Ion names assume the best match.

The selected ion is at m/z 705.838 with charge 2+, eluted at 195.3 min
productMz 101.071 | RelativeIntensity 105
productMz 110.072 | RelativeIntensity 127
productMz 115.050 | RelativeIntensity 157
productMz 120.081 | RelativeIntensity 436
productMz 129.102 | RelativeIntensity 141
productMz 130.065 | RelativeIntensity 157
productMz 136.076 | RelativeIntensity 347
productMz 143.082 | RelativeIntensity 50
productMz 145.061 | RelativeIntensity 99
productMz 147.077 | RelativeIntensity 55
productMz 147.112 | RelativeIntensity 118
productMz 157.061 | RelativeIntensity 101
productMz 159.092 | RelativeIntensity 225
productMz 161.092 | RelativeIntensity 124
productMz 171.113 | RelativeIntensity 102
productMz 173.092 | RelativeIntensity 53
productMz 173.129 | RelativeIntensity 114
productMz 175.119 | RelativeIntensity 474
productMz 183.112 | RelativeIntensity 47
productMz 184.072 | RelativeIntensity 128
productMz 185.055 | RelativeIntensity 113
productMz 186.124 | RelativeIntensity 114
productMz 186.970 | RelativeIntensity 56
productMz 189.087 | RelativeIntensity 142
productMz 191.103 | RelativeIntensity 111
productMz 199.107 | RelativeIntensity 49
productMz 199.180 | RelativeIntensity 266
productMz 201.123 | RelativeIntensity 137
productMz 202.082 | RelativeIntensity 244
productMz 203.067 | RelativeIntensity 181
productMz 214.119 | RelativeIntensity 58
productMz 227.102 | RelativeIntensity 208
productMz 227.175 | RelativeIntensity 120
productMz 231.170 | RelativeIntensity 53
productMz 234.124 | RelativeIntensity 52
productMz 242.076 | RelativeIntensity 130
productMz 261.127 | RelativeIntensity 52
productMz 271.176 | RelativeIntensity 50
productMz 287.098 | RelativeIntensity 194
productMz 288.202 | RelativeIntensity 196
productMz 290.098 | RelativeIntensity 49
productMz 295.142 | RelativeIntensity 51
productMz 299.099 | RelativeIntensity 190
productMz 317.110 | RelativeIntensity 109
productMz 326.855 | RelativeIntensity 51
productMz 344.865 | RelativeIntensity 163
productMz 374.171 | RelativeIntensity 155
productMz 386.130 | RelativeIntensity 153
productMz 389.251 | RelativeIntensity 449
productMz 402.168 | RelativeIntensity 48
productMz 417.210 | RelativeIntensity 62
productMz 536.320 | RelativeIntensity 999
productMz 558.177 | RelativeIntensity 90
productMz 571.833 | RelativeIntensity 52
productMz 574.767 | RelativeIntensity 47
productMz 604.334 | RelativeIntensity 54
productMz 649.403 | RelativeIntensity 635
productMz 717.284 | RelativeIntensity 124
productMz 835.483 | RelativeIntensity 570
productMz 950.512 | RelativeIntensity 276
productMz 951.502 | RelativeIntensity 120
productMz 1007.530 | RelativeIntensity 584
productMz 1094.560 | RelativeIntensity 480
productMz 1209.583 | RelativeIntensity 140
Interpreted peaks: y1 +R = 175.12, y2 +I = 288.20, y3 +T = 389.25, y4 +F = 536.32, y5 +I = 649.40, y6 +W = 835.48, y7 +D = 950.51, y8 +G = 1007.53, y9 +S = 1094.56, y10 +D = 1209.58, b2 +GG = 115.05, b3 +S = 202.08, b4 +D = 317.11, y2-NH3 = 271.18, b3-H2O = 184.07, b4-H2O = 299.10, b5-H2O = 386.13, b7-H2O = 558.18, internal-GS = 145.06, internal-SD-H2O = 185.06, internal-SD = 203.07, internal-SDS = 290.10, immonium F = 120.08, immonium W = 159.09
Shortlist:
#1 GGSDSGDWIFTIR	very strong, 99%
Molecular formula: C62H91N17O21
Theoretical neutral mass: 1409.6575 Da
Intensity explained: 62%
Bond coverage: 11 of 12

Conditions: The sample was prepared from Homo sapiens. The sample: material: peripheral blood mononuclear cell nuclear extract; treatment: none (nuclear proteome); extract: nuclear extract, FASP digest; method: label-free, UPS2 spike-in. Dissociation method: HCD.